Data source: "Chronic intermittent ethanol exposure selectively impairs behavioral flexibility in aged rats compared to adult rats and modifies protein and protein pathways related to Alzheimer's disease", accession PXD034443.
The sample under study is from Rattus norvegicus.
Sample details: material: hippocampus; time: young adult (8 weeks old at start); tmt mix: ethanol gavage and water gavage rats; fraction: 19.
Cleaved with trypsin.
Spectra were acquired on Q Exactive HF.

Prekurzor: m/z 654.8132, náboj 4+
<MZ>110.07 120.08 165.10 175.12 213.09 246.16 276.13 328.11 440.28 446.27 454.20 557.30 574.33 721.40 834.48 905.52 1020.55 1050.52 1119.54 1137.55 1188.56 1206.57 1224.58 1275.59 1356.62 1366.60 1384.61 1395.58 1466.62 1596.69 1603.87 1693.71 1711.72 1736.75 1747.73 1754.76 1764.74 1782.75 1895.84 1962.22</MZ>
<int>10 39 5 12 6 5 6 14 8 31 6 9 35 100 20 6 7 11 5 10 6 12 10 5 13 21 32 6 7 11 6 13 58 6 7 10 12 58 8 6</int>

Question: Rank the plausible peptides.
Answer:
1. (tmtpro)-SGTAHEYSSC(cam)PDDAIFQSLAR: 99%

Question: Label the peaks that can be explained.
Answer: [(110.07, "immonium H"), (120.08, "immonium F"), (175.12, "y1"), (213.09, "internal PD"), (246.16, "y2"), (276.13, "internal FQ"), (328.11, "internal PDD"), (446.27, "y4"), (557.30, "y5-NH3"), (574.33, "y5"), (721.40, "y6"), (834.48, "y7"), (905.52, "y8"), (1020.55, "y9"), (1050.52, "b7"), (1119.54, "b8-H2O"), (1137.55, "b8"), (1206.57, "b9-H2O"), (1224.58, "b9"), (1356.62, "a10"), (1366.60, "b10-H2O"), (1384.61, "b10"), (1596.69, "b12"), (1693.71, "b13-H2O"), (1711.72, "b13"), (1754.76, "a14"), (1764.74, "b14-H2O"), (1782.75, "b14"), (1895.84, "b15")]

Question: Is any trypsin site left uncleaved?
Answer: It has none.